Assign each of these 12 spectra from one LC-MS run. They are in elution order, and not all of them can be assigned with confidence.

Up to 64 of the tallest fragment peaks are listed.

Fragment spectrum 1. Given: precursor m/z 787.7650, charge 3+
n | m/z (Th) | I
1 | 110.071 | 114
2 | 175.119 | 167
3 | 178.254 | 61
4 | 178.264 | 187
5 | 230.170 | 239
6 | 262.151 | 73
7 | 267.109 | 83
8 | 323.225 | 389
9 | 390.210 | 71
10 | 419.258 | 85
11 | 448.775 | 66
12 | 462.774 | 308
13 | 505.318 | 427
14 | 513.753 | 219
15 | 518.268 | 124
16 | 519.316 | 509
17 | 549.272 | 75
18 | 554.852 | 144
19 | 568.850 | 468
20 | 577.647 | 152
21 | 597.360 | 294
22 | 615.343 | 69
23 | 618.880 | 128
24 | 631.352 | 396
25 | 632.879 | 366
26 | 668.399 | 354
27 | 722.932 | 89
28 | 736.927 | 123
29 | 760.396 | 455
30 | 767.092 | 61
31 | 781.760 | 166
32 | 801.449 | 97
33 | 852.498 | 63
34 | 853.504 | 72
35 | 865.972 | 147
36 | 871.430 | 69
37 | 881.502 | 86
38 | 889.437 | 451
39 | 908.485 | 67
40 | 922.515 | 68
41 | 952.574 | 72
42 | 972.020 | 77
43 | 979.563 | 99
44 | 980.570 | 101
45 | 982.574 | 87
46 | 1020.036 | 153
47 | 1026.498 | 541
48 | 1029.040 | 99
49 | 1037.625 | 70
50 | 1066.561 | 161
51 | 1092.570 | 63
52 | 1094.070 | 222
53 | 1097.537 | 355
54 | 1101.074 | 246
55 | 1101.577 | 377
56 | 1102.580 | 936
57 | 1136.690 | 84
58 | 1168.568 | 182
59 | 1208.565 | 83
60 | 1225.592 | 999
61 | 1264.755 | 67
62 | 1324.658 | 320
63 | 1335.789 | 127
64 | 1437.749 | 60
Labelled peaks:
  175.119 y1+
  1026.498 y9+
  513.753 y9++
  1097.537 y10+
  549.272 y10++
  1324.658 y12+
  1437.749 y13+
  462.774 b8++
  1037.625 b9+
  519.316 b9++
  1264.755 b11+
  632.879 b11++
  1335.789 b12+
  668.399 b12++
  979.563 b18++
  1094.070 b20++
  781.760 prec-H2O+++
  110.071 imm(H)
Putative peptide: HLLFRSLGLNLALADPPENDR
Estimated probability: 0.40

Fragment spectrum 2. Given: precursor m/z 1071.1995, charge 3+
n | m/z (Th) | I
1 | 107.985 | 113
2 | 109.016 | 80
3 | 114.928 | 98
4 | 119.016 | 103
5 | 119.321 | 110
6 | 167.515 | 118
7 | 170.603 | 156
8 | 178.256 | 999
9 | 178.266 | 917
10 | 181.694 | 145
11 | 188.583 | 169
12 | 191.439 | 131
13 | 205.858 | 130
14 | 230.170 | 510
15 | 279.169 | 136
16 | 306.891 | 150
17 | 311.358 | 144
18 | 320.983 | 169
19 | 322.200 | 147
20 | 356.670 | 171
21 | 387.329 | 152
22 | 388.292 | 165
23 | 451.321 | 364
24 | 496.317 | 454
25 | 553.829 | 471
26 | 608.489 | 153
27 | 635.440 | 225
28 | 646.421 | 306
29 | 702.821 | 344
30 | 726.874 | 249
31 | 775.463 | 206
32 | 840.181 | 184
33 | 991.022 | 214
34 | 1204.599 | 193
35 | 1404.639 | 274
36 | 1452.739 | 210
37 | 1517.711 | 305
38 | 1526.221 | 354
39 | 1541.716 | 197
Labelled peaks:
  451.321 y1+
  635.440 y3+
  496.317 y6++
  553.829 y7++
  1452.739 y10+
  726.874 y10++
  646.421 b3+
  775.463 b4+
  1404.639 b9+
  702.821 b9++
  1517.711 b10+
Putative peptide: VNK[+304.2071]EC[+57.0215]C[+57.0215]HGDLLEC[+57.0215]ADDRAELAK[+304.2071]
Estimated probability: 0.90
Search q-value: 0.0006; Protein match: Albumin (Alb, P07724)

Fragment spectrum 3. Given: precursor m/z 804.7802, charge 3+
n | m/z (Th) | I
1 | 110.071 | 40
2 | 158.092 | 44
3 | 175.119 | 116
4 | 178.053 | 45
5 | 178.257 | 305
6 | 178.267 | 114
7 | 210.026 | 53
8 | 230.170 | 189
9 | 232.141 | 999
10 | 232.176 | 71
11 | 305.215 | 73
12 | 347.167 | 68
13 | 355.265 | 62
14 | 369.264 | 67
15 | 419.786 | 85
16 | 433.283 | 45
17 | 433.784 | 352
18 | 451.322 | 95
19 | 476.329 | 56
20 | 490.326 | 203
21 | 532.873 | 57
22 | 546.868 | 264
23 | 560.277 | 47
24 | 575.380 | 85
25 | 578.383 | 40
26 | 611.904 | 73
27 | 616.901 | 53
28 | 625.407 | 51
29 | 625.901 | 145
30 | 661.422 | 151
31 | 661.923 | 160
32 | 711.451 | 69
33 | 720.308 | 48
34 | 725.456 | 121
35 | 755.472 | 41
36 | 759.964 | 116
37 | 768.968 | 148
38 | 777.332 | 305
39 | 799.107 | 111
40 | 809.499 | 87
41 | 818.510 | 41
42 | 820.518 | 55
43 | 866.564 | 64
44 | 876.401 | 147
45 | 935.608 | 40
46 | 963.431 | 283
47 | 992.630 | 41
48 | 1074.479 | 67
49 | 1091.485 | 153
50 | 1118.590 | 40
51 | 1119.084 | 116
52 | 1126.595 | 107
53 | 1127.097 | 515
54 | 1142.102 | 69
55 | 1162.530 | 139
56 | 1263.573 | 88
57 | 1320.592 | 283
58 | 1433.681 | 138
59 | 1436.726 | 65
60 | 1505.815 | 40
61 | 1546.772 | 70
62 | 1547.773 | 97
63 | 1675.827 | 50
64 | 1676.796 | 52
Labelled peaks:
  175.119 y1+
  232.141 y2+
  347.167 y3+
  560.277 y5+
  720.308 y6+
  777.332 y7+
  876.401 y8+
  963.431 y9+
  1091.485 y10+
  1162.530 y11+
  1263.573 y12+
  1320.592 y13+
  1433.681 y14+
  1546.772 y15+
  1675.827 y16+
  369.264 b1++
  866.564 b2+
  433.784 b2++
  490.326 b3++
  546.868 b4++
  575.380 b5++
  625.901 b6++
  661.422 b7++
  725.456 b8++
  768.968 b9++
  818.510 b10++
  158.092 y1-NH3+
  1074.479 y10-NH3+
  616.901 b6-H2O++
  759.964 b9-H2O++
  809.499 b10-H2O++
  799.107 prec-NH3+++
  305.215 whole tag
  661.923 b7++ isotope
  1547.773 y15+ isotope
Putative peptide: [+304.2071]-K[+304.2071]EILGTAQSVGC[+57.0215]NVDGR
Estimated probability: 0.99
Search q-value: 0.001; Protein match: Large ribosomal subunit protein uL11 (Rpl12, P35979)

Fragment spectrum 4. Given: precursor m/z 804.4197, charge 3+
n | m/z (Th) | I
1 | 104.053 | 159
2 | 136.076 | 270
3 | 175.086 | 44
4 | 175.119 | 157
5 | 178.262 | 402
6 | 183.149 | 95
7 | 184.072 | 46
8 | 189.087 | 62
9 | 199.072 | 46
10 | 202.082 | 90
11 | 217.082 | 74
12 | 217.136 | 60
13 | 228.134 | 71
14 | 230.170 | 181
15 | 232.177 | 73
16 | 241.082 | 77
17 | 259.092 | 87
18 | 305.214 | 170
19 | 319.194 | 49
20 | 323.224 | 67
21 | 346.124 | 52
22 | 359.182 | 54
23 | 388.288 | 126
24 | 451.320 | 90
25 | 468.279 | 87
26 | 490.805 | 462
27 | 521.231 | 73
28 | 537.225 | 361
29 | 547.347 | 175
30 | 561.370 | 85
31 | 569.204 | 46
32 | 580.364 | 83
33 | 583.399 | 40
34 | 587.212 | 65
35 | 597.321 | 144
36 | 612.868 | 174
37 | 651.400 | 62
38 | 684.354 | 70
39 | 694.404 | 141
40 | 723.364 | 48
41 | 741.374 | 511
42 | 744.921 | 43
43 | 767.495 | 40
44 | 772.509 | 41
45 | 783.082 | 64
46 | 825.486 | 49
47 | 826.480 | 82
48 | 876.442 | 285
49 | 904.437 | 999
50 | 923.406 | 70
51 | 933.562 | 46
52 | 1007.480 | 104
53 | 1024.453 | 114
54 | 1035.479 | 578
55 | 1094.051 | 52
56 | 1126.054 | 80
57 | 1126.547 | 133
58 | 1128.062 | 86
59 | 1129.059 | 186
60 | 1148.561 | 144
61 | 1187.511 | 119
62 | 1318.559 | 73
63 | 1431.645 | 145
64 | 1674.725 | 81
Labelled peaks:
  175.119 y1+
  537.225 y3+
  923.406 y7+
  1024.453 y8+
  1187.511 y9+
  1318.559 y10+
  1431.645 y11+
  1674.725 y14+
  490.805 b4++
  547.347 b5++
  612.868 b6++
  694.404 b7++
  744.921 b8++
  359.182 y2-H2O+
  104.053 imm(M)
  136.076 imm(Y)
  305.214 whole tag
Putative peptide: [+304.2071]-K[+304.2071]GADIMYTGTLDC[+57.0215]W[+15.9949]R
Estimated probability: 0.75

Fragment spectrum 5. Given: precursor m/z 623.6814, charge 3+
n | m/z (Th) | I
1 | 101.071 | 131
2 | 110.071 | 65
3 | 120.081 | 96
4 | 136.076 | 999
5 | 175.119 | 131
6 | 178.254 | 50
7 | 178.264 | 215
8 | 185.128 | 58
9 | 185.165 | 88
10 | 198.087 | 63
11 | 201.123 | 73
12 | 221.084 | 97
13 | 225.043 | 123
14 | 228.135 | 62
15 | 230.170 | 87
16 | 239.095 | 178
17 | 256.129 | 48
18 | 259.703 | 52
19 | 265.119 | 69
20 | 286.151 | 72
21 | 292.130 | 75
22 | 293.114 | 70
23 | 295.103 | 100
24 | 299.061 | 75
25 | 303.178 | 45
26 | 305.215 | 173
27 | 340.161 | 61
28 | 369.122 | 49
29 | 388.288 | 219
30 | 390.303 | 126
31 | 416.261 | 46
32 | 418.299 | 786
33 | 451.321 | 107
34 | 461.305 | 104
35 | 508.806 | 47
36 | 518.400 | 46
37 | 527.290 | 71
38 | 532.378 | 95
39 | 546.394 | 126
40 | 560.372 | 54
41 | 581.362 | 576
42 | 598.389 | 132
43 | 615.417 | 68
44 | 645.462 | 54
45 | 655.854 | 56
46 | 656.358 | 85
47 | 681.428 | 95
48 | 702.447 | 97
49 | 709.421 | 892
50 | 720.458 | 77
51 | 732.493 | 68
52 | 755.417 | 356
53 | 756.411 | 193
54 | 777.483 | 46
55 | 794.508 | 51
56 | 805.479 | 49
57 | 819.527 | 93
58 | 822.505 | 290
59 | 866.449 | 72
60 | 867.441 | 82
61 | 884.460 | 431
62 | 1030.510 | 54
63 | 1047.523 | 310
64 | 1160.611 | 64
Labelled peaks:
  175.119 y1+
  303.178 y2+
  416.261 y3+
  755.417 y7+
  884.460 y8+
  1047.523 y9+
  1160.611 y10+
  418.299 b1+
  581.362 b2+
  709.421 b3+
  822.505 b4+
  286.151 y2-NH3+
  527.290 y4-NH3+
  866.449 y8-H2O+
  867.441 y8-NH3+
  805.479 b4-NH3+
  390.303 a1+
  681.428 a3+
  794.508 a4+
  265.119 YE-CO internal
  292.130 YQ internal
  293.114 YE internal
  340.161 GT[-18.0106]AQ internal
  101.071 imm(Q)
  136.076 imm(Y)
  305.215 whole tag
Putative peptide: [+304.2071]-IYQIYEGT[-18.0106]AQIQR
Estimated probability: 0.85
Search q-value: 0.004; Protein match: Medium-chain specific acyl-CoA dehydrogenase, mitochondrial (Acadm, P45952)

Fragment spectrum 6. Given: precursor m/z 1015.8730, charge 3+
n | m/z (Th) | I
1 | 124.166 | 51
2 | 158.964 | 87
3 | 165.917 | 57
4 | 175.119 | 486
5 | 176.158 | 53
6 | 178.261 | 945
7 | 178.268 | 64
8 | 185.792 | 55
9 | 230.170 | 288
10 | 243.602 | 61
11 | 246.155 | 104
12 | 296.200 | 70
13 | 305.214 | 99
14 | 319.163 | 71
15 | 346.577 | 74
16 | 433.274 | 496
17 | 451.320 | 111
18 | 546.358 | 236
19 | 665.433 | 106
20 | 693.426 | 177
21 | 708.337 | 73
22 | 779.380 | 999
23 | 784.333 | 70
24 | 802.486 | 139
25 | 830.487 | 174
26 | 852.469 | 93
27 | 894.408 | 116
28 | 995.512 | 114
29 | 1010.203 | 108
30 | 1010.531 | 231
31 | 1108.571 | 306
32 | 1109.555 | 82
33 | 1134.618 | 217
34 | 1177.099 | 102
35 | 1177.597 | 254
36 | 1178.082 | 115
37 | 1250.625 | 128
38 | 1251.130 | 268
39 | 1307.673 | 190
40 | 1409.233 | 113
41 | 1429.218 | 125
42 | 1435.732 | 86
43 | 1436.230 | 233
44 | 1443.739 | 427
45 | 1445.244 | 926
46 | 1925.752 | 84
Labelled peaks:
  175.119 y1+
  246.155 y2+
  708.337 y6+
  779.380 y7+
  894.408 y8+
  995.512 y15++
  1108.571 y17++
  1177.099 y18++
  1250.625 y19++
  433.274 b1+
  546.358 b2+
  693.426 b3+
  830.487 b4+
  1436.230 b20++
  665.433 a3+
  802.486 a4+
  1010.203 prec-NH3+++
  305.214 whole tag
  1010.531 prec-NH3+++ isotope
  1177.597 y18++ isotope
  1251.130 y19++ isotope
Putative peptide: [+304.2071]-QLFHPEQLITGK[+304.2071]EDAANNYAR + a sodium ion in place of a proton (+21.982 Da) (site open)
Estimated probability: 0.90

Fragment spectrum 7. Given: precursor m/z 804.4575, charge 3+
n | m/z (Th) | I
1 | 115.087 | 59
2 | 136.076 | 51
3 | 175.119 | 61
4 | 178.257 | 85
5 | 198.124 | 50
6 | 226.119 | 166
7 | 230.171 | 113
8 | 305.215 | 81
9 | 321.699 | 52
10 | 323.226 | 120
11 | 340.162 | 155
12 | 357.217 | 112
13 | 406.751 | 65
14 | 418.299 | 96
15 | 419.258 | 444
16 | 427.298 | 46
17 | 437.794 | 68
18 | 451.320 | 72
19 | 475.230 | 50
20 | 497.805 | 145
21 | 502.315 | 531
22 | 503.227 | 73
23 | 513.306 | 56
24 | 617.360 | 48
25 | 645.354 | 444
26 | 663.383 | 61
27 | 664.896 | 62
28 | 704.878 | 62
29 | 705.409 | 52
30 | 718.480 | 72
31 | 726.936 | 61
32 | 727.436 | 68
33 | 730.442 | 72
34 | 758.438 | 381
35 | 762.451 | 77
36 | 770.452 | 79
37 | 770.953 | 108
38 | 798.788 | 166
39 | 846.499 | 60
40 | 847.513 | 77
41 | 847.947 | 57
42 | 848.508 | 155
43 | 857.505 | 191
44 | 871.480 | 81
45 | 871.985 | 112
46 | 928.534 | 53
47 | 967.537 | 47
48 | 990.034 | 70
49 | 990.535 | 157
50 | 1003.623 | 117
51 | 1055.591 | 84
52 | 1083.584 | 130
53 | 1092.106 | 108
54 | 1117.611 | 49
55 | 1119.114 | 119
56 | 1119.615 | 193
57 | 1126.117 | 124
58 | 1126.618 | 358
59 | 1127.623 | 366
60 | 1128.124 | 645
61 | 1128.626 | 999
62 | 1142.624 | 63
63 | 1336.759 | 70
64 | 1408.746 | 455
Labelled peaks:
  451.320 y1+
  718.480 y4+
  437.794 y5++
  1003.623 y6+
  502.315 y6++
  664.896 y9++
  418.299 b1+
  663.383 b3+
  762.451 b4+
  1083.584 b7+
  1408.746 b10+
  1055.591 a7+
  798.788 prec-NH3+++
  305.215 whole tag
Putative peptide: [+304.2071]-IMNVIGEPIDERGPIK[+304.2071] + a sodium ion in place of a proton (+21.982 Da) (site open)
Estimated probability: 0.90
Protein match: ATP synthase F(1) complex catalytic subunit beta, mitochondrial (Atp5f1b, P56480)

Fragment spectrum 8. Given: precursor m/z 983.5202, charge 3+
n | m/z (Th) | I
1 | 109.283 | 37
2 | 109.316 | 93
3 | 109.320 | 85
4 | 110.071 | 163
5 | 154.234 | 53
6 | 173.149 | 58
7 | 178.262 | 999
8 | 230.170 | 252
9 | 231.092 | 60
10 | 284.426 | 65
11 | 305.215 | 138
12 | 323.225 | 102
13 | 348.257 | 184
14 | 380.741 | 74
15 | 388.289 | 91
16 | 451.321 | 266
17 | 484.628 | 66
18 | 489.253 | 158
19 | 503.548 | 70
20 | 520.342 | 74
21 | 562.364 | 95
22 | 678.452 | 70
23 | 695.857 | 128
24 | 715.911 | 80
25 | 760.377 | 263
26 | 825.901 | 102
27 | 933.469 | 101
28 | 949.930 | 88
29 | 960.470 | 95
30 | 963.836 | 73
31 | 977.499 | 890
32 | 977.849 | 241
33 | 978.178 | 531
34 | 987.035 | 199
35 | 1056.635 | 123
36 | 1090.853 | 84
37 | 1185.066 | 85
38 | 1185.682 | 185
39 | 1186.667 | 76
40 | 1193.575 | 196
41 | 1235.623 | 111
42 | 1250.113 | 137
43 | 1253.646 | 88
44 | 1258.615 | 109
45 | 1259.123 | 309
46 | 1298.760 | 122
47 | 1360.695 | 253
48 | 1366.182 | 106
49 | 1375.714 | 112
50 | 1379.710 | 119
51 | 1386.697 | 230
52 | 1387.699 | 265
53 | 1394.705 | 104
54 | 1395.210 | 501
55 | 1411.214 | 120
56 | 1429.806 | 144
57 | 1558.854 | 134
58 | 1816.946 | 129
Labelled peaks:
  451.321 y1+
  678.452 y3+
  1185.682 y8+
  1298.760 y9+
  1429.806 y10+
  1558.854 y11+
  562.364 b2+
  977.499 b6+
  489.253 b6++
  1253.646 b8+
  695.857 b9++
  760.377 b10++
  825.901 b11++
  960.470 b6-NH3+
  1235.623 b8-H2O+
  977.849 prec-NH3+++
  110.071 imm(H)
  305.215 whole tag
  978.178 prec-NH3+++ isotope
Putative peptide: [+304.2071]-TREGNDLYHEMIESGVINLK[+304.2071], carrying a sodium ion in place of a proton (+21.982 Da) at an undetermined site
Estimated probability: 0.40

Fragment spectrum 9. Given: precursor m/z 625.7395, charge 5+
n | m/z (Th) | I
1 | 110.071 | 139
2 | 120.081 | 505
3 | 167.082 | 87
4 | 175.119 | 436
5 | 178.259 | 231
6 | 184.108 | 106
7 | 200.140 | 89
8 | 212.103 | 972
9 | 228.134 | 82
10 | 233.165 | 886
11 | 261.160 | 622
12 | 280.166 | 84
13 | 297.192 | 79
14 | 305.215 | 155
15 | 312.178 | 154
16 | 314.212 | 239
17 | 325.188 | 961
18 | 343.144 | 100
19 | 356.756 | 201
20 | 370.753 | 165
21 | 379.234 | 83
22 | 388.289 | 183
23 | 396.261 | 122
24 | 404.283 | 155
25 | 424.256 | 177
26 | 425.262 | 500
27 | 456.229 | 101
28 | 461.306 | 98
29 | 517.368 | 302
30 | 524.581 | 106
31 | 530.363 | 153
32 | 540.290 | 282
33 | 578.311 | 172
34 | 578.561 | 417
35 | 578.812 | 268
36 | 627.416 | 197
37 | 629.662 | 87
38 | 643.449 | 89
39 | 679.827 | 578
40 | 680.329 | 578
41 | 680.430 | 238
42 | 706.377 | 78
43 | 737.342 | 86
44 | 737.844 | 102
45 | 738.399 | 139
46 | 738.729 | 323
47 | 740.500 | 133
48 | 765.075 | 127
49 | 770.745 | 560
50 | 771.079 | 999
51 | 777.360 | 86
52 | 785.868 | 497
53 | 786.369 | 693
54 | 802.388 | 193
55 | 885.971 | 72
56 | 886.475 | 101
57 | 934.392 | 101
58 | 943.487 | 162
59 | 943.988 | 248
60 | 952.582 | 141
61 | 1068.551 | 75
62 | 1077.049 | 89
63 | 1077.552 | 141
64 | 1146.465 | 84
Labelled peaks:
  175.119 y1+
  312.178 y2+
  425.262 y3+
  540.290 y4+
  802.388 y6+
  679.827 y11++
  737.342 y12++
  785.868 y13++
  738.399 y16+++
  770.745 y17+++
  261.160 b2+
  777.360 y13-NH3++
  233.165 a2+
  325.188 PNL internal
  343.144 MPN internal
  424.256 PNLV internal
  456.229 MPNL internal
  627.416 PPK[+304.2071] internal
  643.449 PK[+304.2071]I internal
  740.500 PPK[+304.2071]I internal
  952.582 PPK[+304.2071]IPD internal
  110.071 imm(H)
  120.081 imm(F)
  305.215 whole tag
  680.329 y11++ isotope
  737.844 y12++ isotope
  738.729 y16+++ isotope
  771.079 y17+++ isotope
  786.369 y13++ isotope
Putative peptide: LFMPNLVPPK[+304.2071]IPDGERVDFDDIHR
Estimated probability: 0.90
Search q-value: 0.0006; Protein match: Troponin T, cardiac muscle (Tnnt2, P50752)

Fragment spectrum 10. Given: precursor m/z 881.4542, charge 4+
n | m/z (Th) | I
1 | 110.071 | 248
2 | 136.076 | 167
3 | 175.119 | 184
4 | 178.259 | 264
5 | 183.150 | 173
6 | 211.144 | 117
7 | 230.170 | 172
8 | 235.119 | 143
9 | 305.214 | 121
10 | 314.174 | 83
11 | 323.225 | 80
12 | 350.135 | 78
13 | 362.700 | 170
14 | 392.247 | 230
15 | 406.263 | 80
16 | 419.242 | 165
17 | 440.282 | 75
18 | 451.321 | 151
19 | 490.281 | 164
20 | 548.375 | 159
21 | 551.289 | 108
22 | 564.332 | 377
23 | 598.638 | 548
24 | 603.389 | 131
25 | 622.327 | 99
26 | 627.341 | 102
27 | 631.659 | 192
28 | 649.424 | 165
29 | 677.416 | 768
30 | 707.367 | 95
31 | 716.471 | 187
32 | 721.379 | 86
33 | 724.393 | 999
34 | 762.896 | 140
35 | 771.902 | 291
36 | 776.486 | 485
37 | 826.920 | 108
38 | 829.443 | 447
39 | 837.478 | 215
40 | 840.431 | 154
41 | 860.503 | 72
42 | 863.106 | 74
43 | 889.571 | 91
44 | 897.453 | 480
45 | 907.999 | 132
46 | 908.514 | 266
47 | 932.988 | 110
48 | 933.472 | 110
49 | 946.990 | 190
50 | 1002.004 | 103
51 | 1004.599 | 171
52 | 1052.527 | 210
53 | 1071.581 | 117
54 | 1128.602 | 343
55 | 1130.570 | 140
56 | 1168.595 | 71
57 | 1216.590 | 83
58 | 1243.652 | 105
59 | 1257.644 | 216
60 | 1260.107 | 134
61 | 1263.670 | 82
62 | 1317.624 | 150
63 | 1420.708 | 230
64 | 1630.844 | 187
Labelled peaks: no ion series assigned
Putative peptide: none found

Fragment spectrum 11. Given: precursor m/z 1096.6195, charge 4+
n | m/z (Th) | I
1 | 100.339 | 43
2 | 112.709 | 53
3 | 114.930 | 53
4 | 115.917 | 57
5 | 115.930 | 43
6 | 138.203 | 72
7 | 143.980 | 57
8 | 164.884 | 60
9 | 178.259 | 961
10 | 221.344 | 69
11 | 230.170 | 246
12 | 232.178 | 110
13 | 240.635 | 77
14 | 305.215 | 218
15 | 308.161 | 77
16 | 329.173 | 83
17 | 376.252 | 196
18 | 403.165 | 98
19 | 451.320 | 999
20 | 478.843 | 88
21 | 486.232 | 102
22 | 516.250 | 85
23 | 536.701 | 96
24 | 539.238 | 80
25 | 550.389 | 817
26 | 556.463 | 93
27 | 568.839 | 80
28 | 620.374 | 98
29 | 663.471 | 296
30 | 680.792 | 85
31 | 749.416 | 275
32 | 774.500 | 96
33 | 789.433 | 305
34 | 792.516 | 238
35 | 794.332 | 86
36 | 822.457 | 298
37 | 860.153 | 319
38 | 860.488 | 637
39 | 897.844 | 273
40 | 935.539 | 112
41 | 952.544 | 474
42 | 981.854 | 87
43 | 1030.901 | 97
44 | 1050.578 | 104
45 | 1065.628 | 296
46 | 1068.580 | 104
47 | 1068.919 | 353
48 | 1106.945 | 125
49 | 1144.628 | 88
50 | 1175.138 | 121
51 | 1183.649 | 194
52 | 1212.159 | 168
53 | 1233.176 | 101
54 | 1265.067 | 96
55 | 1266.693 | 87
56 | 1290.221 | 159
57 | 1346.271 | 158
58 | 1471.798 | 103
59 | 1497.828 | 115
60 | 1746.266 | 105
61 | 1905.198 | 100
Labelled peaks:
  451.320 y1+
  550.389 y2+
  663.471 y3+
  792.516 y4+
  952.544 y5+
  1065.628 y6+
  376.252 b1+
  620.374 b3+
  1497.828 b9+
  749.416 b9++
  1183.649 b14++
  789.433 b14+++
  1233.176 b15++
  822.457 b15+++
  860.153 b16+++
  1346.271 b17++
  897.844 b17+++
  935.539 b18+++
  1030.901 b22+++
  1068.919 b24+++
  774.500 y4-H2O+
  1175.138 b14-NH3++
  403.165 LC[+57.0215]E internal
  516.250 ILC[+57.0215]E internal
  305.215 whole tag
  860.488 b16+++ isotope
Putative peptide: [+304.2071]-AIMGSGK[+304.2071]EDYTGK[+304.2071]DVLILGGGDGGILC[+57.0215]EIVK[+304.2071] with an M+1 precursor
Estimated probability: 0.99
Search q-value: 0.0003; Protein match: Spermine synthase (Sms, P97355)

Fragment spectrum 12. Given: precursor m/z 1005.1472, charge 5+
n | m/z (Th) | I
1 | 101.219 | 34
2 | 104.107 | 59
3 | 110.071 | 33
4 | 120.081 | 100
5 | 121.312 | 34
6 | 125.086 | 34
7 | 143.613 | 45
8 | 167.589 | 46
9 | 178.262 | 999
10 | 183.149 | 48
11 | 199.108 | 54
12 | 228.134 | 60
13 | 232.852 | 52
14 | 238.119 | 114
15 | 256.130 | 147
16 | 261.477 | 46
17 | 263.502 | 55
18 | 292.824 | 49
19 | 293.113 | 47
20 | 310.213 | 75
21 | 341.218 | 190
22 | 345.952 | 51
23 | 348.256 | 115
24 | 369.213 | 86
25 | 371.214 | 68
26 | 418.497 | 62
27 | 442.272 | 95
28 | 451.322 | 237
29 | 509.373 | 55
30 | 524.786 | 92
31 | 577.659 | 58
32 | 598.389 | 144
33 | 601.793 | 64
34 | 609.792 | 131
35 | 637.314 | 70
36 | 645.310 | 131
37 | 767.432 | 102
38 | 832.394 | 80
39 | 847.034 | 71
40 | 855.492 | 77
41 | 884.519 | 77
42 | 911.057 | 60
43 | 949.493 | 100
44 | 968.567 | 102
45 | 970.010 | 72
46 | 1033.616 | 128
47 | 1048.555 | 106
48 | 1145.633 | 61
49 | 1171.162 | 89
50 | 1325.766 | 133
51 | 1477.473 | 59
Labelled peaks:
  1033.616 y6+
  847.034 y9++
  911.057 y10++
  968.567 y11++
  1171.162 y14++
  1325.766 y17++
  442.272 b1+
  371.214 b4++
  609.792 b8++
  645.310 b9++
  238.119 PTG-H2O internal
  256.130 PTG internal
  310.213 PIV internal
  369.213 LPTG internal
  110.071 imm(H)
Putative peptide: [+304.2071]-HLEGM[+15.9949]SDQAIMELN[+0.9840]LPTGIPIVYELDQNLK[+304.2071]PTK[+304.2071]PMR
Estimated probability: 0.60
Other candidates: [+304.2071]-HLEGM[+15.9949]SDQAIMELNLPTGIPIVYELDQNLK[+304.2071]PTK[+304.2071]PMR with an M+1 precursor - 0.25
Either deamidation, or the instrument picked a heavier isotope.
Protein match: Phosphoglycerate mutase 2 (Pgam2, O70250)

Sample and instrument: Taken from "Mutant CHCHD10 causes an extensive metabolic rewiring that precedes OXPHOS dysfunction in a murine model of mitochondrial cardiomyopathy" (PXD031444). The biological source of the sample is Mus musculus. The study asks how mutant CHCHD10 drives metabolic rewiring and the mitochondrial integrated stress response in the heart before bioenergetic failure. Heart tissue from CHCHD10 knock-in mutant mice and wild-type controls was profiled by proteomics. Experimental condition: material: heart. Protein cleavage by trypsin. Which instrument and fragmentation? Orbitrap Fusion Lumos and HCD.